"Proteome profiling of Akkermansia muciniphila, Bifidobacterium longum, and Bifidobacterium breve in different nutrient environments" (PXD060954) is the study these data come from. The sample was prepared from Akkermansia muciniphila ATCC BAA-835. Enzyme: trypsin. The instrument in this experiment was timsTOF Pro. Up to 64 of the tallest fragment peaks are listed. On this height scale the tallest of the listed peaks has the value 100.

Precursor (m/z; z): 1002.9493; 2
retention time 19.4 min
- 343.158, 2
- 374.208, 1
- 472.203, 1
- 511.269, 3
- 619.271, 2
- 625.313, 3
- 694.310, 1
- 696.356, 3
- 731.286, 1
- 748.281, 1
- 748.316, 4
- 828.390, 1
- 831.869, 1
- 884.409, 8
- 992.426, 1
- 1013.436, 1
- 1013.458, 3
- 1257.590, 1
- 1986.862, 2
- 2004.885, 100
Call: DQVEFEMLEGMANHQAR 99%
Formula: C83H129N25O29S2
Cleavages seen: 10 of 16
Source protein: L-glutamate gamma-semialdehyde dehydrogenase (Amuc_2066, B2UPA5)
Position in protein: 387-403
Taxon: Akkermansia muciniphila
Order not shown by the fragments: D1-V3, M7-L8, G10-M11, Q15-R17
Ion assignments: 343.16 b3 | 374.21 y3 | 472.20 b4 | 511.27 y4 | 619.27 b5 | 625.31 y5 | 696.36 y6 | 731.29 b6-NH3 | 748.32 b6 | 831.87 y14 2+ | 884.41 y8 | 992.43 b8 | 1013.46 y9 | 1257.59 y11 | 2004.89 prec